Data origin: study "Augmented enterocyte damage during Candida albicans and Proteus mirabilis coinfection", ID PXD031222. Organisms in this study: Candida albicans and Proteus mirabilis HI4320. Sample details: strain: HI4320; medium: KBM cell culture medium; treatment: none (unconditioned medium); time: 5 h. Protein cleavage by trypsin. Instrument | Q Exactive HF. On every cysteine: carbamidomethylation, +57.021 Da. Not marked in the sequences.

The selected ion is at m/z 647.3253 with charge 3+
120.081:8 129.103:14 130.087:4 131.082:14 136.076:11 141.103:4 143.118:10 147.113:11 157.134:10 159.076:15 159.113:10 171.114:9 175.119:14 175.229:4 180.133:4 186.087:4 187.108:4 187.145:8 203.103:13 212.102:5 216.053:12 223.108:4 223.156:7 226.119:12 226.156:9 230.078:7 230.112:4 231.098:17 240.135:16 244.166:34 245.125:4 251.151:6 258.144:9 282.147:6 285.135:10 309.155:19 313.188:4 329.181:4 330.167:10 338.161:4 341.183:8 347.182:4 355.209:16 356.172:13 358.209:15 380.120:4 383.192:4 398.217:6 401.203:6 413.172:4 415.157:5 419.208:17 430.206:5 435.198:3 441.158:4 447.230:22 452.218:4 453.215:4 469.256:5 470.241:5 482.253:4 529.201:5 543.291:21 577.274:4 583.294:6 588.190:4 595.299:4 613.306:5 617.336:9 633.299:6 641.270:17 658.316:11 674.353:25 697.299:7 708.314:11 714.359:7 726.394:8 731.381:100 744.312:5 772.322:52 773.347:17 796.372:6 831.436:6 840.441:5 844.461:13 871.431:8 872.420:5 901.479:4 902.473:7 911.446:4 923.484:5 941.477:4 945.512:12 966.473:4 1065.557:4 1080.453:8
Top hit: ASVAFHLNTQVNDGQNPK - 0.99
Modified residues: none
Precursor error: -0.4 ppm
Matched intensity: 27%
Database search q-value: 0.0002
Source protein: ADP-L-glycero-D-manno-heptose-6-epimerase (hldD, B4F132)
Taxon: Proteus mirabilis
Precursor neutral mass: 1938.954 Da
Explained peaks: y2+ (244.17) | y5+ (543.29) | b3-H2O+ (240.14) | y3+ (358.21) | b2+ (159.08) | y1-H2O+ (129.10) | a2+ (131.08) | int AFH (356.17) | y6+ (658.32) | y1+ (147.11) | b3+ (258.14) | y2-H2O+ (226.16) | y8+ (871.43) | y3-NH3+ (341.18) | immonium F (120.08) | b7+ (726.39) | int FHL (398.22) | int AFHL (469.26) | b6+ (613.31) | b9-H2O+ (923.48) | int NDGQ (415.16) | b8+ (840.44) | y1-NH3+ (130.09) | b6-H2O+ (595.30) | b9+ (941.48) | b4+ (329.18)